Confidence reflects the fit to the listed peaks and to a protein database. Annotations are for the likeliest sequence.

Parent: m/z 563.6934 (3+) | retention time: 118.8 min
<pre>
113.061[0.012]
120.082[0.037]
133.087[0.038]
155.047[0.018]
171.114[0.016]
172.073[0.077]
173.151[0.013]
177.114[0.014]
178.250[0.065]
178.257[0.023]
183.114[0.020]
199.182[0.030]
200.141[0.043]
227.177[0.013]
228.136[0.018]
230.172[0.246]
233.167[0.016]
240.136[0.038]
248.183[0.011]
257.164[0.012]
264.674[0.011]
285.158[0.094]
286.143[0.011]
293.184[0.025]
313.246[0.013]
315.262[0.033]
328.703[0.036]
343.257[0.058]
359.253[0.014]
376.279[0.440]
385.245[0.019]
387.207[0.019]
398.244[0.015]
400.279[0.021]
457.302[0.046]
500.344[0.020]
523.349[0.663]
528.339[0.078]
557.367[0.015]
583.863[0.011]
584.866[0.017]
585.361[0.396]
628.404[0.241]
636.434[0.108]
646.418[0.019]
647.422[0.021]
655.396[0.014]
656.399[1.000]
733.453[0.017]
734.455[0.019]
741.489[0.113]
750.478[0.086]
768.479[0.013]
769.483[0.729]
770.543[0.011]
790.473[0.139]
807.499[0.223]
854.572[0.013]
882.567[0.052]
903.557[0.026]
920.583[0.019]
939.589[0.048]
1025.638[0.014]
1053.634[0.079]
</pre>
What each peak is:
F immonium: 120.082
IG internal: 171.114
GN internal: 172.073
LI-CO internal: 199.182
NL-CO internal: 200.141
LI internal: 227.177
NL internal: 228.136
whole tag: 230.172
IGN internal: 285.158
a1: 315.262
b1: 343.257
y1-NH3: 359.253
y1: 376.279
LIGN internal: 398.244
b2: 400.279
b3: 457.302
a4: 500.344
y2: 523.349
b4: 528.339
a5: 557.367
b5: 585.361
a6: 628.404
y3: 636.434
b6: 656.399
y4-NH3: 733.453
a7: 741.489
y4: 750.478
b7: 769.483
y5-NH3: 790.473
y5: 807.499
a8: 854.572
b8: 882.567
y6-NH3: 903.557
y6: 920.583
b9: 939.589
a10: 1025.638
b10: 1053.634
Rank 1: [TMT6plex]-IGGAGALIGNLFK[TMT6plex] (prob. 0.99)
Calculated mass: 1688.0391 Da; Precursor mass error: +11.4 ppm; Backbone bonds with an ion: 12 of 12; From protein: DegV family protein (Dhaf_2385, B8FTI0); Protein positions: 174-186; Taxon: Desulfitobacterium hafniense; Neutral mass: 1688.058 Da; Residues whose order the peaks leave open: none

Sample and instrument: This one is from Desulfitobacterium hafniense DCB-2. Experimental condition: strain: DCB-2; material: cells; extract: OFF-Gel peptide fraction; fraction: 12. Protein digestion was performed with trypsin. MS instrument: Orbitrap Fusion Lumos | fragmentation: HCD.